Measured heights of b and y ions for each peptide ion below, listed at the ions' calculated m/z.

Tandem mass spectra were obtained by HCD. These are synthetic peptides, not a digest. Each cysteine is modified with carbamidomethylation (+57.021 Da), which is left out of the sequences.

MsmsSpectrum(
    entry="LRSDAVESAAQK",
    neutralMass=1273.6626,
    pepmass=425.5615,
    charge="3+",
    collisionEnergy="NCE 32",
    peakList={147.113: (6, "y1"), 209.126: (1, "y4++"), 236.629: (1, "b4++"), 252.642: (1, "y5++"), 270.192: (2, "b2"), 272.148: (1, "b5++"), 275.171: (9, "y2"), 346.208: (17, "y3"), 417.246: (12, "y4"), 472.251: (53, "b4"), 504.278: (28, "y5"), 543.289: (100, "b5"), 633.320: (26, "y6"), 642.357: (28, "b6"), 771.400: (5, "b7")}
)

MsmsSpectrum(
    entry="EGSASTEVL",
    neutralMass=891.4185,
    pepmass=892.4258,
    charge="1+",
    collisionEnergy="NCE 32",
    peakList={132.102: (21, "y1"), 187.071: (18, "b2"), 231.170: (68, "y2"), 274.103: (95, "b3"), 345.140: (92, "b4"), 360.213: (8, "y3"), 432.173: (53, "b5"), 461.261: (11, "y4"), 533.220: (39, "b6"), 548.293: (5, "y5"), 662.263: (100, "b7"), 761.331: (32, "b8")}
)

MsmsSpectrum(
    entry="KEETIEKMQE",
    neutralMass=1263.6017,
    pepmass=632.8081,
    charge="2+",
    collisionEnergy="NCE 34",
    peakList={148.060: (28, "y1"), 258.145: (88, "b2"), 276.119: (84, "y2"), 387.187: (52, "b3"), 389.194: (20, "y6++"), 407.159: (44, "y3"), 488.235: (24, "b4"), 495.252: (28, "b8++"), 535.254: (100, "y4"), 559.282: (48, "b9++"), 601.319: (68, "b5"), 664.297: (80, "y5"), 730.362: (96, "b6"), 777.381: (32, "y6"), 858.457: (44, "b7"), 878.429: (40, "y7"), 989.497: (52, "b8"), 1007.471: (52, "y8"), 1136.514: (44, "y9")}
)

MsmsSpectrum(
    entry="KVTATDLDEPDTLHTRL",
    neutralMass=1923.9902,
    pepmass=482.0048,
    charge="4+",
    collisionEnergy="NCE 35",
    peakList={132.102: (8, "y1"), 228.171: (4, "b2"), 263.658: (5, "y4++"), 288.203: (4, "y2"), 318.179: (7, "y8+++"), 320.200: (3, "y5++"), 329.218: (7, "b3"), 370.724: (12, "y6++"), 389.251: (16, "y3"), 400.255: (11, "b4"), 428.238: (11, "y7++"), 476.764: (100, "y8++"), 501.303: (6, "b5"), 526.310: (42, "y4"), 541.285: (2, "y9++"), 598.799: (12, "y10++"), 616.330: (65, "b6"), 639.394: (13, "y5"), 655.341: (2, "y11++"), 700.351: (5, "b13++"), 729.414: (4, "b7"), 740.441: (20, "y6"), 844.441: (8, "b8"), 855.468: (17, "y7"), 952.521: (21, "y8")}
)